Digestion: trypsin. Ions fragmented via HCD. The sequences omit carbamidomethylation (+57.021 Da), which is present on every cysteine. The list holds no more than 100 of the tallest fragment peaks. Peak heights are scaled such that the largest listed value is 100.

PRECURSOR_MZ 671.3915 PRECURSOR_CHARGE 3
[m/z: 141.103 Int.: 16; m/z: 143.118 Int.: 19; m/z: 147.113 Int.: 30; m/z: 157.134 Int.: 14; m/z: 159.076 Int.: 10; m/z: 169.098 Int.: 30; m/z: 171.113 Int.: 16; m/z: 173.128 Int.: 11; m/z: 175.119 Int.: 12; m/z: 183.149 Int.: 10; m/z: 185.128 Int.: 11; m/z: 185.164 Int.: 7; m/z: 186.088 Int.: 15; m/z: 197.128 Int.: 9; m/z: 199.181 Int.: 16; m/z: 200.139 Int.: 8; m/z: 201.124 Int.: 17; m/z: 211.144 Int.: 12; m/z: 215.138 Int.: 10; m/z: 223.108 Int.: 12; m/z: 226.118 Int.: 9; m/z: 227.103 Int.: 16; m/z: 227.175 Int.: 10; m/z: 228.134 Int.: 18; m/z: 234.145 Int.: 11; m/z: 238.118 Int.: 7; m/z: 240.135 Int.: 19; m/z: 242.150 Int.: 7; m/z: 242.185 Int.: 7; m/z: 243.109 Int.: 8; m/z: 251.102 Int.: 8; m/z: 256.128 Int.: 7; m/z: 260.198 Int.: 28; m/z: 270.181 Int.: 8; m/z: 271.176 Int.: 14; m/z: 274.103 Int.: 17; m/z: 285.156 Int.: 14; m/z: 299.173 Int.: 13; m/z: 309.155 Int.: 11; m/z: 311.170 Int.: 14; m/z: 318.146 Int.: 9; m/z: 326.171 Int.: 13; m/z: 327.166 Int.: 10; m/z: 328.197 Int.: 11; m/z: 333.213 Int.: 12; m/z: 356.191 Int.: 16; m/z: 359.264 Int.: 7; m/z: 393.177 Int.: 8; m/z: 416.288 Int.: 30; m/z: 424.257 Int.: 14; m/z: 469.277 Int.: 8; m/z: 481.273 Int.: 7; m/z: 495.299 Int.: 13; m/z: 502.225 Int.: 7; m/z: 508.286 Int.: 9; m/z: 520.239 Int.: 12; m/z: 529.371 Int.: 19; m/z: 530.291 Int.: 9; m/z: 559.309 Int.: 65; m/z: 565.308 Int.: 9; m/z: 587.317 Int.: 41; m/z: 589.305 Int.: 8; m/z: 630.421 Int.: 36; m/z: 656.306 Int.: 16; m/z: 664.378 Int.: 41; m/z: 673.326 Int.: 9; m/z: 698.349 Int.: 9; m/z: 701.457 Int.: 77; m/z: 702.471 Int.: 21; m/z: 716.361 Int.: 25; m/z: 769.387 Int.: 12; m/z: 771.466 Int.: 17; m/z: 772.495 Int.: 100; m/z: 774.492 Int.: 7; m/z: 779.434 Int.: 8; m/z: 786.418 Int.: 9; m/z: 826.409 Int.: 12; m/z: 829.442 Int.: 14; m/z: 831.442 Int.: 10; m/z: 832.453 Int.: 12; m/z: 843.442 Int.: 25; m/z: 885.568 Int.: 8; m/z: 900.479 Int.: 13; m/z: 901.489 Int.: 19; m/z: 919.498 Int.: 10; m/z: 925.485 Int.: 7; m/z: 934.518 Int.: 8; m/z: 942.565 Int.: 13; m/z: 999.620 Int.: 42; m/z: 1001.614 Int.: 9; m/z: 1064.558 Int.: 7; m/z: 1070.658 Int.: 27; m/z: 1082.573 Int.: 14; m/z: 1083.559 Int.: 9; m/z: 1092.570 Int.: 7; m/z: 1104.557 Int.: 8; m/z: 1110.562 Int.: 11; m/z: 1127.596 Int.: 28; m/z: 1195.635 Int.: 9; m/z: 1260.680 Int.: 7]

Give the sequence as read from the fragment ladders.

Precursor at m/z 671.3915 and 3+, hence neutral mass 2011.153 Da.

y ladder from the C-terminus, baseline water + proton = 19.018:
y1 147.113: +128.095 = K
y2 260.198: +113.085 = L/I
y3 359.264: +99.066 = V
y4 416.288: +57.024 = G
y5 529.371: +113.083 = L/I
y6 630.421: +101.050 = T
y7 701.457: +71.036 = A
y8 772.495: +71.038 = A
y9 885.568: +113.073 = L/I
y? 999.620: +114.052 = perhaps N, or G + G
y? 1070.658: +71.038 = A
The whole peptide (MH+) lies 941.50 above the last y ion, matching an unread stretch

Reading the b ions from the N-terminus, with a proton (1.007) as the start:
b2 171.113: +170.106 = a gap, perhaps A + V, or G + L/I
b3 285.156: +114.043 = N
b4 356.191: +71.035 = A
b5 469.277: +113.086 = L/I
b7 673.326: +204.049 = a gap, perhaps G + M(+15.99)
b8 786.418: +113.092 = L/I
b9 843.442: +57.024 = G
b? 1127.596: +284.154 = a gap, perhaps Q + R

Given the precursor mass, the b ion at 843.442 and the y ion at 1070.658 break bonds that are 99.07 apart: V

From these steps alone: [170.106 Da]NAL[204.049 Da]LGVA[114.052 Da]LAATLGVLK. Leu and Ile weigh the same, so both are written L.

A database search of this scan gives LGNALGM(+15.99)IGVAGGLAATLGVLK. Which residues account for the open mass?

The gap of 170.106 is LG, calculated 170.106.
The gap of 204.049 is GM(+15.99), calculated 204.057.
The gap of 114.052 is GG, calculated 114.043.
Calculated mass 2011.150 Da; observed 2011.153 Da.

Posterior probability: 0.99
Identified fragments: 147.113: y_1 | 260.198: y_2 | 359.264: y_3 | 416.288: y_4 | 529.371: y_5 | 630.421: y_6 | 701.457: y_7 | 772.495: y_8 | 885.568: y_9 | 999.620: y_11 | 1070.658: y_12 | 171.113: b_2 | 285.156: b_3 | 356.191: b_4 | 469.277: b_5 | 673.326: b_7 | 786.418: b_8 | 843.442: b_9 | 1127.596: b_13 | 242.185: y_2-H2O | 508.286: b_6-H2O | 656.306: b_7-NH3 | 769.387: b_8-NH3 | 826.409: b_9-NH3 | 925.485: b_10-NH3 | 1110.562: b_13-NH3 | 143.118: a_2 | 328.197: a_4 | 186.088: AGG internal | 228.134: GVA internal | 242.150: ALG internal | 243.109: GNA internal | 270.181: IGV internal | 299.173: NAL internal | 318.146: LGM(+15.99) internal